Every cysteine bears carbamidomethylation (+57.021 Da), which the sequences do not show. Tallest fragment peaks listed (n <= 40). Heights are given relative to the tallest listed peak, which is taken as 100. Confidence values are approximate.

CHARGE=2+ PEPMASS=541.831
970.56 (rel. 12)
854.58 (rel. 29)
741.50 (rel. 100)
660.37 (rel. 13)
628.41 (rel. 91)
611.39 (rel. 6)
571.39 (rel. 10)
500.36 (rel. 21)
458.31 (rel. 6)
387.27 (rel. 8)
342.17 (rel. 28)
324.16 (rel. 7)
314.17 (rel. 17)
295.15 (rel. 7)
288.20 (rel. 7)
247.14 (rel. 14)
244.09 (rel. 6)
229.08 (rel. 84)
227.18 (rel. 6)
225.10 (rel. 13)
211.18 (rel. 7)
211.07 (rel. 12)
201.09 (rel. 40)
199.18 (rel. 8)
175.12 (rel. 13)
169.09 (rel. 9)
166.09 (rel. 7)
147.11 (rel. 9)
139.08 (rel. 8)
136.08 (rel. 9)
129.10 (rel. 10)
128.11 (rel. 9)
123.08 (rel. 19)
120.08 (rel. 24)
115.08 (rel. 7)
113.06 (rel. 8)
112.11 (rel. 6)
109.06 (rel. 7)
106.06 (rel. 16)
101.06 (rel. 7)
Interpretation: [Acetyl]-DALIQIVLR
Est. probability: 70%
Close rivals: none of these, 30%
Observed mass: 1081.647 Da
What each peak is:
m/z 741.50: y6
m/z 628.41: y5
m/z 229.08: b2
m/z 201.09: a2
m/z 854.58: y7
m/z 342.17: b3
m/z 500.36: y4
m/z 314.17: a3
m/z 175.12: y1
m/z 211.07: b2-H2O
m/z 387.27: y3
m/z 199.18: LI-CO internal
m/z 288.20: y2
m/z 324.16: b3-H2O
m/z 611.39: y5-NH3
m/z 227.18: LI internal

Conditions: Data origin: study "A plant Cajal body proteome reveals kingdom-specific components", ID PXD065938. This one is from Nicotiana benthamiana. The sample: material: leaf nuclear fractions and isolated Cajal bodies; extract: fluorescence-activated sorted nuclei and particles, crosslink reversed; method: label-free, Orbitrap Exploris 480, top20 HCD; pooled peak list. The digesting enzyme was trypsin. Note that fragments of known charge are reported as if singly charged.